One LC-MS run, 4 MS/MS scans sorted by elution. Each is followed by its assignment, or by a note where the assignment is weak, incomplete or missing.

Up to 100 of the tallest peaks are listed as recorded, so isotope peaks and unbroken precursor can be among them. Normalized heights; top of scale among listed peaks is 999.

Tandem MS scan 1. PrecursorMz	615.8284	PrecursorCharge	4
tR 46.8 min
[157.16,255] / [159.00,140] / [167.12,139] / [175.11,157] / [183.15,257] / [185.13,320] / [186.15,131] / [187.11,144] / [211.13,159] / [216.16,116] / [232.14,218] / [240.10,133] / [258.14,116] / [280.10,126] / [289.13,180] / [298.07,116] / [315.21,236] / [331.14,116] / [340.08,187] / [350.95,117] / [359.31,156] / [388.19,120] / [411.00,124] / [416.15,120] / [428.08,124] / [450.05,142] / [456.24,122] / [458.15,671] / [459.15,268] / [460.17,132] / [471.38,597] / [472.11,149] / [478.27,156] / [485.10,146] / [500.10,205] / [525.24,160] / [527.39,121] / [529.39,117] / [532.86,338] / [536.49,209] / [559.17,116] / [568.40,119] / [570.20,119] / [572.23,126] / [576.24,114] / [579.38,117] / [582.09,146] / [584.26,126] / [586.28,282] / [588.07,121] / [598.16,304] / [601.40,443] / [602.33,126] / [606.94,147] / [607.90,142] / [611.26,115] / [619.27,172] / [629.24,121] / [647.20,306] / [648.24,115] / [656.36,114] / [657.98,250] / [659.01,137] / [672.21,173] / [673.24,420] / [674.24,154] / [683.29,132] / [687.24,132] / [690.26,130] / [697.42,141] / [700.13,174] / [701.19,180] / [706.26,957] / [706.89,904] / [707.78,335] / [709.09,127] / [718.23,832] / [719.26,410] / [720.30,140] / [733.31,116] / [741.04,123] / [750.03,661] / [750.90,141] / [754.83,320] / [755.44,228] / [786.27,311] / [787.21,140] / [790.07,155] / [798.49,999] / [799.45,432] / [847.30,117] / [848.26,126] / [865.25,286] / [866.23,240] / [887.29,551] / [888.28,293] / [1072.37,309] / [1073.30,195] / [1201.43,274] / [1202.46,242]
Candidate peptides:
* C[Carbamidomethyl]KVTSAAFPSPIEK[Carbamidomethyl]TISKPEGR, favoured, 75%
* C[Carbamidomethyl]KVTSAAFPSPIE[Carbamidomethyl]KTISKPEGR, outside chance, 10%
Same sequence; the site is what is uncertain.
Peaks accounted for (first sequence):
ion	m/z
y14++	798.49
y12++	706.26
b7+	718.23
y4+	458.15
y13++	750.03
y12+++	471.38
y8+	887.29
y10++	601.40
y6+	673.24
b7+ isotope	719.26
y14+++	532.86
y7+	786.27
y9+	1072.37
b6+	647.20
y8+ isotope	888.28
b8+	865.25
y5+	586.28
y10+	1201.43
y4+ isotope	459.15
y11++ or y18+++	657.98
y10+ isotope	1202.46
y2+	232.14
y9+ isotope	1073.30
b7-NH3+	701.19
b10++ or b14+++	525.24
y1+	175.11
y6+ isotope	674.24
b4-NH3+	472.11
y7+ isotope	787.21
a7+	690.26
b8-NH3+	848.26
b8-H2O+	847.30
b5-NH3+ or b15+++	559.17
b6+ isotope	648.24
b5+	576.24

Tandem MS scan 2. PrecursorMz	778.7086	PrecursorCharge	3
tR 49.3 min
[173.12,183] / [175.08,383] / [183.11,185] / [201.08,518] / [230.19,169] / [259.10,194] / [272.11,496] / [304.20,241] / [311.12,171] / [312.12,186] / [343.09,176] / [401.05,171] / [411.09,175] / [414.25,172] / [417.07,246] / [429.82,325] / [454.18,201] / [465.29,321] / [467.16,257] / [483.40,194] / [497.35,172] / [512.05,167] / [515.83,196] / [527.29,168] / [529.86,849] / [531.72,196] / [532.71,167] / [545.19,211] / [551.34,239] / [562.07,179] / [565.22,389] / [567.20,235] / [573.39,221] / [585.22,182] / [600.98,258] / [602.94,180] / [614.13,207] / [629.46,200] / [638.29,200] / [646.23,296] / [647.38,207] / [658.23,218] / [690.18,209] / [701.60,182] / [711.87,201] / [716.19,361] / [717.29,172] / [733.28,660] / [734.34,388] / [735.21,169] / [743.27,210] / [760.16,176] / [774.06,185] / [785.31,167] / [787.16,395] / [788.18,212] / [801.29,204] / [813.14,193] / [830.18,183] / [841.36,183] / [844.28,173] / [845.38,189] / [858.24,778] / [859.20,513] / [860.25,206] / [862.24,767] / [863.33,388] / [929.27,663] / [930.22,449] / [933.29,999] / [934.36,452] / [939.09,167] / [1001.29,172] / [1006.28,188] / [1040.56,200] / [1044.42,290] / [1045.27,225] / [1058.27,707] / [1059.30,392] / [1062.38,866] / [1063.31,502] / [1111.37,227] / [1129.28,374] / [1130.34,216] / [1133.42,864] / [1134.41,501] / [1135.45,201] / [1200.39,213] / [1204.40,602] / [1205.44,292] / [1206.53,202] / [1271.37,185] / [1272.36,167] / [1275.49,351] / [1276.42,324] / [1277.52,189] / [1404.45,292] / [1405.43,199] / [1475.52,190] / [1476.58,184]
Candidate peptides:
* KAEEEEAAAEAAAEAESTKIER with an M+1 precursor, secure, 99%
Order not fixed by the main ion series: K1-E6, I20-E21
Peaks accounted for:
ion	m/z
y8+	933.29
y9+	1062.38
y10+	1133.42
b10++	529.86
b8+	858.24
y7+	862.24
b10+	1058.27
b9+	929.27
y6+	733.28
y11+	1204.40
b8+ isotope	859.20
y9+ isotope	1063.31
y10+ isotope	1134.41
y8+ isotope	934.36
b9+ isotope	930.22
b7+	787.16
b10+ isotope	1059.30
b11++	565.22
y6+ isotope	734.34
y7+ isotope	863.33
y1+	175.08
b11+	1129.28
b6+	716.19
y12+	1275.49
b8++	429.82
y12+ isotope	1276.42
b9++	465.29
y5+	646.23
y11+ isotope	1205.44
y13+	1404.45
y9-H2O+	1044.42
y8++	467.16
y3+	417.07
y10++	567.20
b11-H2O+	1111.37
y9-H2O+ isotope	1045.27
b11+ isotope	1130.34
b12+	1200.39
b7+ isotope	788.18
y4+	545.19
y12++	638.29
y13+ isotope	1405.43
y9++	531.72
y14+	1475.52
b20-H2O++	1006.28
y15++	774.06
b13+	1271.37
y14+ isotope	1476.58
y11++	602.94
b17++ or y7-H2O+	844.28
b6+ isotope	717.29
b13+ isotope	1272.36

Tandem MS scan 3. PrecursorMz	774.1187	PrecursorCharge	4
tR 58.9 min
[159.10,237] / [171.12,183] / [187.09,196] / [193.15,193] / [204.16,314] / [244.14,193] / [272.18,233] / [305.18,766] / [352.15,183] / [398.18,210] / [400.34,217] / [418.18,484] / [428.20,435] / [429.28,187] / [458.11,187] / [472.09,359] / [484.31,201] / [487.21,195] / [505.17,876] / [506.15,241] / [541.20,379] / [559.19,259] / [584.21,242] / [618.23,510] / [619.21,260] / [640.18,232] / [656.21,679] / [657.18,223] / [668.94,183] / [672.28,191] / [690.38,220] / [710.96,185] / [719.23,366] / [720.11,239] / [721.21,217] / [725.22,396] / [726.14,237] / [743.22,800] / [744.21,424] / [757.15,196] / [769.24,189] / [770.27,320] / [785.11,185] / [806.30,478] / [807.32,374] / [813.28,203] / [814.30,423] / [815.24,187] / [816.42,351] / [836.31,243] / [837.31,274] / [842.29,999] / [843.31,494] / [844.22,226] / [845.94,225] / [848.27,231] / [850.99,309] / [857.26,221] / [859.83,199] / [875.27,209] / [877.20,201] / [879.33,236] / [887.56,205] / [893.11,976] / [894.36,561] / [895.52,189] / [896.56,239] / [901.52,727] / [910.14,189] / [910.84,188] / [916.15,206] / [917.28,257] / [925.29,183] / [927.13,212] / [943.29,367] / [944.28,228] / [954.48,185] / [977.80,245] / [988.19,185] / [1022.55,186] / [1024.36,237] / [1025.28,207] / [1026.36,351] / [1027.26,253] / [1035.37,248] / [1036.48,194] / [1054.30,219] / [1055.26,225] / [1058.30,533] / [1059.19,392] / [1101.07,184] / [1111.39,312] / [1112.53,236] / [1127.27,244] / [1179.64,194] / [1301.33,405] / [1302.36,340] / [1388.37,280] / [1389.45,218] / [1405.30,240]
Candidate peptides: unidentified

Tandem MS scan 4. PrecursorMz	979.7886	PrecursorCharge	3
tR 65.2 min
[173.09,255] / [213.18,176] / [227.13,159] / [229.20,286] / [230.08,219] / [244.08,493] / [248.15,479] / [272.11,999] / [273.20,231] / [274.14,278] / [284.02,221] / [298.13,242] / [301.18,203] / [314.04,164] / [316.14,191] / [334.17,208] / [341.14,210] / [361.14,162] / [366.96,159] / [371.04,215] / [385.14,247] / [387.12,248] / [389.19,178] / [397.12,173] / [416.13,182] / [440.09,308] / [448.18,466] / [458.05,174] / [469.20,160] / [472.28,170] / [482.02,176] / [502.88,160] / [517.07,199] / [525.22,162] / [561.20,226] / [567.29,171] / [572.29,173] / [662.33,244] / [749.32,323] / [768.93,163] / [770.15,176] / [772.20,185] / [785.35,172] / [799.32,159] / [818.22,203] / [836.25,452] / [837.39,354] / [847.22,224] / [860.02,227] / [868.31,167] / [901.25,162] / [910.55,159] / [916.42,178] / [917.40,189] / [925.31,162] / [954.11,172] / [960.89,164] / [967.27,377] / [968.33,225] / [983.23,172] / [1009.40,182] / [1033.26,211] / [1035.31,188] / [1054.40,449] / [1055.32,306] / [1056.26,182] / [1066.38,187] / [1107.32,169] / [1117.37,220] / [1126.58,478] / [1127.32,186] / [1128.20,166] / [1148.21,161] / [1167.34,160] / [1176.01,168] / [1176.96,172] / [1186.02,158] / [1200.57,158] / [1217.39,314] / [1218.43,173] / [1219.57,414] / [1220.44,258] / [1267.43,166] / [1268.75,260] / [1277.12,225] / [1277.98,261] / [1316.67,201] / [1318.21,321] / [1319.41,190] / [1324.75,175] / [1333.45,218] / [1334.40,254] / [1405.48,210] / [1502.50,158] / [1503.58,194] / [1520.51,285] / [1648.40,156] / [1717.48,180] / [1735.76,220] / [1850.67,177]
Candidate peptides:
* DGVLDSVTDQD[Carbamidomethyl]SKDSTYSMSSTLSLTK, outside chance, 35%
* DGVLDSVTD[Carbamidomethyl]QDSKDSTYSMSSTLSLTK, outside chance, 25%
* DGVLDSVTDQDSK[Carbamidomethyl]DSTYSMSSTLSLTK, outside chance, 5%
Same sequence; the site is what is uncertain.
Peaks accounted for (first sequence):
ion	m/z
b3+	272.11
a3+	244.08
y2+	248.15
y20++	1126.58
y4+	448.18
y8+	836.25
y10+	1054.40
y22++	1219.57
y9+	967.27
y7+	749.32
y12+	1318.21
y11+	1217.39
y10+ isotope	1055.32
y14+	1520.51
b2+	173.09
b4+	385.14
y6+	662.33
y5+	561.20
y23++	1277.12
y9+ isotope	968.33
y16+	1735.76
y24++	1333.45
y13+	1405.48
b5-H2O+	482.02
y11+ isotope	1218.43
y21++	1176.01
y16++	868.31
y3+	361.14

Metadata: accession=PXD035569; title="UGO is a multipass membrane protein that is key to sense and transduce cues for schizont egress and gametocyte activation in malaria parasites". Derived from Plasmodium berghei ANKA. Sample details: strain: ANKA; material: purified gametocytes; extract: co-immunoprecipitation, on-bead trypsin digest. Protease: trypsin. The experiment used Orbitrap Fusion Lumos as its mass spectrometer. Fragment tolerance: 0.5 m/z.